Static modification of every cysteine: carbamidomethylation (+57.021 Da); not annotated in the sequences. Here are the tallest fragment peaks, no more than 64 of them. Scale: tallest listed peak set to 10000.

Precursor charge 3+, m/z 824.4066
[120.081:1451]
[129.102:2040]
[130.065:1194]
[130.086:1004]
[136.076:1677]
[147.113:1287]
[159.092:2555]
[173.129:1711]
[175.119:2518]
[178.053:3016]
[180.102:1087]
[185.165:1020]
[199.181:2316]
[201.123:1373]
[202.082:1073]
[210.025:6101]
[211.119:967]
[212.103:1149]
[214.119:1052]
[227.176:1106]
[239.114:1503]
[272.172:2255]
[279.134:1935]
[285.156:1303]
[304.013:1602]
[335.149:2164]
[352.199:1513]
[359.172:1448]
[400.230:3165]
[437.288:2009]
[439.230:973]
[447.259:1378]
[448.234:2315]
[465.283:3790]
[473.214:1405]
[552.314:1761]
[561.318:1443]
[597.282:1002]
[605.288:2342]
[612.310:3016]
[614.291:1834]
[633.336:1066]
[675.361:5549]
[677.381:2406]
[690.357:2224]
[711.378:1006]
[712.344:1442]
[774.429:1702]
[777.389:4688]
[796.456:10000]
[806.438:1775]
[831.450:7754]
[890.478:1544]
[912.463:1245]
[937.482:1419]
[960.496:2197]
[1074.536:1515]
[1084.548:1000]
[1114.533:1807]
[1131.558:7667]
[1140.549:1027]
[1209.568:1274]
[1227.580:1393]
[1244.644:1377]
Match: SLTHLCLSNNSLGNEGVNLLCR
Certainty: secure, 99%
Mods: only the fixed ones
Precursor error: -3.1 ppm
Explained intensity: 44%
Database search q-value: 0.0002
Fragment annotation:
ion	m/z
y7+	831.450
y10+	1131.558
y5+	675.361
int LTHL	465.283
y1+	175.119
b11-H2O++	605.288
y3+	448.234
y8+	960.496
y2+	335.149
b11++	614.291
y10-NH3+	1114.533
b5+	552.314
a2+	173.129
y6+	774.429
y9+	1074.536
int LTH	352.199
y4+	561.318
b6+	712.344
b11+	1227.580
y11+	1244.644
b2+	201.123
int LGN	285.156
b11-H2O+	1209.568
b8+	912.463
b10+	1140.549
b4+	439.230

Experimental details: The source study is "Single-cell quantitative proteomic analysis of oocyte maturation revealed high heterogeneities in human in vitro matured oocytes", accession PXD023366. The sample material stems from Homo sapiens. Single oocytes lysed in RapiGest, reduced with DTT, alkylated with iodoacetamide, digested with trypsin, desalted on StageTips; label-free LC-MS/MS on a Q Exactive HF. For digestion, trypsin was used. Setup: Q Exactive HF, HCD.